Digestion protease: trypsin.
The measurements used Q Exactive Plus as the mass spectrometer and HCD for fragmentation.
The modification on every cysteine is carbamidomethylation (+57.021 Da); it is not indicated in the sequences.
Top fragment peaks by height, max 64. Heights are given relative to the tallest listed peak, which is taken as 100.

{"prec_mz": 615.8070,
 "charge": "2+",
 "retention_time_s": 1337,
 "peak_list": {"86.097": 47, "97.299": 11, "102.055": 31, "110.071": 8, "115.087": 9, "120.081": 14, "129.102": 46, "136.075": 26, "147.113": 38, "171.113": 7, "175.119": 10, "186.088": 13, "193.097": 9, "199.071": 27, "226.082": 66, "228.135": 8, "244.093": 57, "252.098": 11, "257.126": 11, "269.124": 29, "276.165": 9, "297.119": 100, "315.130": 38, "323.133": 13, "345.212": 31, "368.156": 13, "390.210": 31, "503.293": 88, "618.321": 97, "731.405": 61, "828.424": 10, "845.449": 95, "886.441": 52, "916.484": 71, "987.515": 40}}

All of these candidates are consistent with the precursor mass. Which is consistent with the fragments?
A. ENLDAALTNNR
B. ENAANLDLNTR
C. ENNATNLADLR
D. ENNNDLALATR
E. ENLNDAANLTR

B

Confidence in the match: 0.99
What each peak is: 86.097 immonium L/I, 102.055 a1+, 175.119 y1+, 186.088 internal-NA, 226.082 b2-H2O+, 228.135 internal-NL, 244.093 b2+, 257.126 internal-NAA, 276.165 y2+, 297.119 b3-H2O+, 315.130 b3+, 368.156 b4-H2O+, 390.210 y3+, 503.293 y4+, 618.321 y5+, 731.405 y6+, 828.424 y7-NH3+, 845.449 y7+, 916.484 y8+, 987.515 y9+